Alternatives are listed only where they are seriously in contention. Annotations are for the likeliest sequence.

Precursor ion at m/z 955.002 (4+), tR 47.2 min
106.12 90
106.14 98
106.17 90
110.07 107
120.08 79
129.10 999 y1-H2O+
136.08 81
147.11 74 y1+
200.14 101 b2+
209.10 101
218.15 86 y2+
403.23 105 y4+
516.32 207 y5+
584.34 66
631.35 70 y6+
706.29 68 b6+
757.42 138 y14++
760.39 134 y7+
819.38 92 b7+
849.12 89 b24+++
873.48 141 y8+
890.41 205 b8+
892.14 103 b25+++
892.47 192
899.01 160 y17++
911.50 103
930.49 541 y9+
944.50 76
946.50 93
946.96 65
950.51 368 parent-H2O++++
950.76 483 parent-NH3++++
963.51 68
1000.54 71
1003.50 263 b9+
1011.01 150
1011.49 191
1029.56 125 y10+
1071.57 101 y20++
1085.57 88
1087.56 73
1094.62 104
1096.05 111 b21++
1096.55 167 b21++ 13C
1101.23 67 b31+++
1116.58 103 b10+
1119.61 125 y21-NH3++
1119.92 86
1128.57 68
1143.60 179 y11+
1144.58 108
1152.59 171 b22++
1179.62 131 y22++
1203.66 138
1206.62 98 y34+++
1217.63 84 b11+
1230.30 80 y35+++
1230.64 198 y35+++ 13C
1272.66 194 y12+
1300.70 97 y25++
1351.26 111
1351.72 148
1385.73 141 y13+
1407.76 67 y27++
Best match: KAMMEDIAILTGGKCITEDLGIKLENVGIEDLGQAK
Certainty: high
Runners-up: none
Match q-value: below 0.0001 | Protein match: Chaperonin GroEL (groEL, B2UKV8) | Location: 285-320 | Taxon: Akkermansia muciniphila | Measured neutral mass: 3815.979 Da | Order taken from the database: M3-D6, G12-K14, C15-I16, T17-D19, L20-G21, G33-Q34

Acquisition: The sample under study is from Akkermansia muciniphila ATCC BAA-835. The sample: strain: MucT (ATCC BAA-835); material: cells; medium: basal medium; treatment: vehicle control; time: 12 h. Protein cleavage by trypsin. How were the spectra acquired? On Orbitrap Exploris 480, using HCD.